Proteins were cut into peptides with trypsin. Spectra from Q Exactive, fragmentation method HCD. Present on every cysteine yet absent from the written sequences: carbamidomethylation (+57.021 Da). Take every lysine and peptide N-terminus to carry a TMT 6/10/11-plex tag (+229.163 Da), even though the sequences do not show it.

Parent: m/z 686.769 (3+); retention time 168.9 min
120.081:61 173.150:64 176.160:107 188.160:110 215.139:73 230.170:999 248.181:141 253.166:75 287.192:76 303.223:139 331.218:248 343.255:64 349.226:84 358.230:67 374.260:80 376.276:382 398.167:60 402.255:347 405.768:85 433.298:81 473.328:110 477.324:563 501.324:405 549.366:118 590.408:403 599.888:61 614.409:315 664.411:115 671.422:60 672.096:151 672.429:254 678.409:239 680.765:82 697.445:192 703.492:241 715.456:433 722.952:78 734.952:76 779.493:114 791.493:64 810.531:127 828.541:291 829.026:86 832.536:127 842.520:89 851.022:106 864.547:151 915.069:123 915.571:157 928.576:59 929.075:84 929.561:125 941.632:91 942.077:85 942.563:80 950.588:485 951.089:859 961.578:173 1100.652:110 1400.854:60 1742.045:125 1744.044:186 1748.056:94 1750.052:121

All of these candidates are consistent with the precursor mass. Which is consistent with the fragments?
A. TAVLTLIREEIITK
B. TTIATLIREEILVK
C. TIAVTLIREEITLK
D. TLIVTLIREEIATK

A, TAVLTLIREEIITK.

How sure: 99%
Fragment ions:
int(LT)	215.139
tag ion	230.170
y3-NH3++	287.192
a1+	303.223
b1+	331.218
a2+	374.260
y1+	376.276
b2+	402.255
a3+	473.328
y2+	477.324
b3+	501.324
b8++	549.366
y3+	590.408
b4+	614.409
y9++	672.429
b10++	678.409
precursor-H2O+++	680.765
b5-H2O+	697.445
y4+	703.492
b5+	715.456
y10++	722.952
b11++	734.952
y11++	779.493
b12++	791.493
b6-H2O+	810.531
b6+	828.541
y12++	829.026
y5+	832.536
y13++	864.547
b7+	941.632
y6+	961.578
y7-NH3+	1100.652